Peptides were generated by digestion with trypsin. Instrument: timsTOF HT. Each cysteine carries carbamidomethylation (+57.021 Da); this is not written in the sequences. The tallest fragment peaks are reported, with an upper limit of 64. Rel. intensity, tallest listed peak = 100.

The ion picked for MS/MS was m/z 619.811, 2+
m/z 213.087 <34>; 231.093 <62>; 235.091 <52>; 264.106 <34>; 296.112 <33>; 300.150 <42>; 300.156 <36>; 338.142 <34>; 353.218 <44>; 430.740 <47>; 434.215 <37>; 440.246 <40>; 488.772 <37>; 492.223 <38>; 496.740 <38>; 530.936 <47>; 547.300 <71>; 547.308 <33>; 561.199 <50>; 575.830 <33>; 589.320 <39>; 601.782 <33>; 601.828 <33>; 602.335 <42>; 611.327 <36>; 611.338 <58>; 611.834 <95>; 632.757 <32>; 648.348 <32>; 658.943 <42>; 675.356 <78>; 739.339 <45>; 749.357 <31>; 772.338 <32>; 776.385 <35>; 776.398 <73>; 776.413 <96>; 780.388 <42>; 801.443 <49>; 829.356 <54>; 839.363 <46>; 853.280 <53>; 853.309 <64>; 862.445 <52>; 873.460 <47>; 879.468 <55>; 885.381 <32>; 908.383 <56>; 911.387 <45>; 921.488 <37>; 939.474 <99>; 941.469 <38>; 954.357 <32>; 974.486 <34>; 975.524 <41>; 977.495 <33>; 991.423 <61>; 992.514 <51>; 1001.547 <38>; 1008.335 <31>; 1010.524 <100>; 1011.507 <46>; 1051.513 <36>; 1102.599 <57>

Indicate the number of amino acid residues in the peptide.
10 residues long.

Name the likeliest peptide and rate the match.
VEAYTQICVR
Match confidence: 99%
Not ruled out: nothing close

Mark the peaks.
mz,ion
300.156,b3
434.215,y3
547.300,y4
675.356,y5
776.413,y6
939.474,y7
992.514,y8-H2O
1010.524,y8

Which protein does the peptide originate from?
Tungsten-containing aldehyde ferredoxin oxidoreductase (NEF87_000184, A0ABY6HK49), residues 2 to 11.

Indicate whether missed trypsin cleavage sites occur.
It has none.

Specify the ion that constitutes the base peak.
The peak at m/z 1010.524 is the ion y8, which here means the last 8 residues (AYTQICVR), charge 1+.

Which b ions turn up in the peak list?
b3.